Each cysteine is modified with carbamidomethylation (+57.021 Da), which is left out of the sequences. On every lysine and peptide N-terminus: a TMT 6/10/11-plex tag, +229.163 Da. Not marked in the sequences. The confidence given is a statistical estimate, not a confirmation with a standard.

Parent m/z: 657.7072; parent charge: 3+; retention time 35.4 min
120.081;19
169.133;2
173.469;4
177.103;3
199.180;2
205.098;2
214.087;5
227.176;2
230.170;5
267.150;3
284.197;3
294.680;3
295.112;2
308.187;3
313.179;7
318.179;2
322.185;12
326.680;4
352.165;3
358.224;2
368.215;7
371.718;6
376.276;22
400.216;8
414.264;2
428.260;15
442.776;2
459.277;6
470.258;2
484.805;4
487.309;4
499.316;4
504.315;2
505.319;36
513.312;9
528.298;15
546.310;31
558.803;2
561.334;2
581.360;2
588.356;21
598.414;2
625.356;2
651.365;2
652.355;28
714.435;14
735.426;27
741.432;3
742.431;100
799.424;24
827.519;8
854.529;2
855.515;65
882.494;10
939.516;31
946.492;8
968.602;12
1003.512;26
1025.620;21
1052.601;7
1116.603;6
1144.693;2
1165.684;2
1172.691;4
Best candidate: GATSPVLLGFFM(+15.99)EK
Estimated probability: 0.99
Mods: oxidation on M12
Explained intensity: 86%
Bonds covered: 10 of 13
Protein: Protein disulfide-isomerase (PDI, O48949)
Location: 337-350
Taxon: Chlamydomonas reinhardtii
Neutral mass: 1970.100 Da
Labelled peaks:
376.276  y1
505.319  y2
652.355  y3
326.680  y3++
799.424  y4
400.216  y4++
946.492  y5
1003.512  y6
1116.603  y7
558.803  y7++
459.277  b3
546.310  b4
742.431  b6
855.515  b7
968.602  b8
1025.620  b9
1172.691  b10
487.309  y2-H2O
588.356  y3-CH4SO
294.680  y3-CH4SO++
735.426  y4-CH4SO
368.215  y4-CH4SO++
882.494  y5-CH4SO
939.516  y6-CH4SO
1052.601  y7-CH4SO
1165.684  y8-CH4SO
528.298  b4-H2O
625.356  b5-H2O
714.435  a6
827.519  a7
1144.693  a10
177.103  GF-CO internal
199.180  LL-CO internal
205.098  GF internal
227.176  LL internal
284.197  LLG internal
295.112  FM(+15.99) internal
352.165  GFF internal
120.081  immonium F
230.170  cleaved tag

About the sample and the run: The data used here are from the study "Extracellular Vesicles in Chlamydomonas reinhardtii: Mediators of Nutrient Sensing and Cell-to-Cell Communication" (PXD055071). This one is from Chlamydomonas reinhardtii. Sample conditions: material: extracellular vesicles from culture medium. The protease used was trypsin. The fragmentation method was HCD, and the measurements were made on Orbitrap Fusion.